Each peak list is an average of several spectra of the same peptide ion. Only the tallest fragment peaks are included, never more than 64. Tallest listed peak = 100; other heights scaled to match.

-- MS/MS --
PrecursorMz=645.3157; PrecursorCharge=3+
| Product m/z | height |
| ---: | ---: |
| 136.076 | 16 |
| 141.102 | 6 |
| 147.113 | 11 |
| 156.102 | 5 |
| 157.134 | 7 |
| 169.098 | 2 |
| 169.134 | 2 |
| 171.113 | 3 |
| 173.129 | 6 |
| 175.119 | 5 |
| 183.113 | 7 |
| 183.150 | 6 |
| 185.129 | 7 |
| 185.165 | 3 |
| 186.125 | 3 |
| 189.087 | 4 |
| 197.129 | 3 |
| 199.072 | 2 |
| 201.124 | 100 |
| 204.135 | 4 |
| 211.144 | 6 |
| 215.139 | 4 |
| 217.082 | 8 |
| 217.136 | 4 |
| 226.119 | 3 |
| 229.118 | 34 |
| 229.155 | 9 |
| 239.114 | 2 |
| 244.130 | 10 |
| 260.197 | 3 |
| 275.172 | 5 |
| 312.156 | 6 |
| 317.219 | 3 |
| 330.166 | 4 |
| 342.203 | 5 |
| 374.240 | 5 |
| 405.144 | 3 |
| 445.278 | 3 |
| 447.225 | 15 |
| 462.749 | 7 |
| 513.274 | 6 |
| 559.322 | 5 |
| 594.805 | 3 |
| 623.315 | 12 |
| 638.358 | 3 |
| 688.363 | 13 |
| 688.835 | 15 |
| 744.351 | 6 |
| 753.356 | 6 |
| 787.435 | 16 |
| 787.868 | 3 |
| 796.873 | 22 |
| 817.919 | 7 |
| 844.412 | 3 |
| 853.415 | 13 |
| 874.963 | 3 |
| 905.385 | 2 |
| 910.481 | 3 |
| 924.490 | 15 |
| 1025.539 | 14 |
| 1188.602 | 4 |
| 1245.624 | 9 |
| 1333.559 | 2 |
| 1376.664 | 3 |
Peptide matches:
1. DILSEMGYTHVENAGGLK 0.99
Formula: C83H132N22O29S
Monoisotopic mass: 1932.9251 Da
Cleavages seen: 16 of 17
Labelled peaks: y1 (147.113), y2 (260.197), y3 (317.219), y4 (374.240), y5 (445.278), y6 (559.322), y7 (688.363), y8 (787.435), y9 (924.490), y9 2+ (462.749), y10 (1025.539), y10 2+ (513.274), y11 (1188.602), y11 2+ (594.805), y12 (1245.624), y12 2+ (623.315), y13 (1376.664), y13 2+ (688.835), y14 2+ (753.356), y15 2+ (796.873), y16 2+ (853.415), b2 (229.118), b3 (342.203), y14-H2O 2+ (744.351), y15-H2O 2+ (787.868), y16-H2O 2+ (844.412), a2 (201.124), internal GL (171.113), internal SE-CO (189.087), internal SE-H2O (199.072), internal SE (217.082), internal TH (239.114), internal LSE-H2O (312.156), internal LSE (330.166), internal SEMG (405.144), immonium Y (136.076)

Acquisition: The origin of the sample is Escherichia coli. Method used for fragmentation: HCD.